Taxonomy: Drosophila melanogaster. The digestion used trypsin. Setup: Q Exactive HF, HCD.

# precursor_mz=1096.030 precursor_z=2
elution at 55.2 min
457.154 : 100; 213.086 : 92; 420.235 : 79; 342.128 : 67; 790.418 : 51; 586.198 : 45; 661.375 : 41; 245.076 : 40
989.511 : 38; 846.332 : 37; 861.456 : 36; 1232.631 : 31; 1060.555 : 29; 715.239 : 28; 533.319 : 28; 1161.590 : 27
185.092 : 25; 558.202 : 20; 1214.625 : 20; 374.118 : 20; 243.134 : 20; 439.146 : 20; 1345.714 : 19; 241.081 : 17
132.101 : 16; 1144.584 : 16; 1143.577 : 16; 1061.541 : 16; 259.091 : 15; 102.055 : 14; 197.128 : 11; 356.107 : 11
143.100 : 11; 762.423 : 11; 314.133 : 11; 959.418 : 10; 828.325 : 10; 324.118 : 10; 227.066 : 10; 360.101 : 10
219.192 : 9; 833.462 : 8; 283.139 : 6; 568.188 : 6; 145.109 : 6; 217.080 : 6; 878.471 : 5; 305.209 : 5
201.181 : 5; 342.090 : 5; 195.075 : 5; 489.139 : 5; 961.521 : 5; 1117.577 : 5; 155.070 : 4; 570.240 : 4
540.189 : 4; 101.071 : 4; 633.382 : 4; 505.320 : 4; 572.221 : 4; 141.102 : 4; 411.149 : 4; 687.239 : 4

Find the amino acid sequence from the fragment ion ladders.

For precursor m/z 1096.030 and charge 2+: neutral mass 2190.045 Da.

Series: y; read from: C-terminus; start: water plus a proton (19.018):
y1 132.101: +113.083 = L/I
y ion 846.332: +714.231 = a gap, left open
y ion 959.418: +113.086 = L/I
From the final y ion to the whole peptide (MH+): 1231.63 = a gap, left open

b ladder (N-terminus first), start = proton (1.007):
b1 420.235: +419.228 = D with the terminal +304.21
b2 533.319: +113.084 = L/I
b3 661.375: +128.056 = Q
b4 790.418: +129.043 = E
b5 861.456: +71.038 = A
b6 989.511: +128.055 = Q
b7 1060.555: +71.044 = A
b8 1161.590: +101.035 = T
b9 1232.631: +71.041 = A
b10 1345.714: +113.083 = L/I

Partial sequence: [+304.2054]-DLQEAQATAL[gap 714.231]L. L = Leu or Ile.

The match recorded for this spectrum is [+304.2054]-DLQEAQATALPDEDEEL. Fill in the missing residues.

The gap of 714.231 is PDEDEE, calculated 714.234.
Total: 2190.048 Da calculated, 2190.045 Da from the precursor.

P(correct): 0.99
Identified fragments: [(132.101, "y1"), (846.332, "y7"), (959.418, "y8"), (420.235, "b1"), (533.319, "b2"), (661.375, "b3"), (790.418, "b4"), (861.456, "b5"), (989.511, "b6"), (1060.555, "b7"), (1161.590, "b8"), (1232.631, "b9"), (1345.714, "b10"), (243.134, "y2-H2O"), (828.325, "y7-H2O"), (1143.577, "b8-H2O"), (1144.584, "b8-NH3"), (1214.625, "b9-H2O"), (505.320, "a2"), (633.382, "a3"), (762.423, "a4"), (833.462, "a5"), (961.521, "a6"), (185.092, "int. PD-CO"), (213.086, "int. PD"), (217.080, "int. DE-CO"), (227.066, "int. DE-H2O"), (241.081, "int. EE-H2O"), (245.076, "int. DE"), (259.091, "int. EE"), (324.118, "int. PDE-H2O"), (342.090, "int. DED-H2O"), (342.128, "int. PDE"), (356.107, "int. EDE-H2O"), (360.101, "int. DED"), (374.118, "int. EDE"), (457.154, "int. PDED"), (489.139, "int. DEDE"), (586.198, "int. PDEDE"), (715.239, "int. PDEDEE"), (101.071, "imm Q"), (102.055, "imm E"), (305.209, "tag ion")]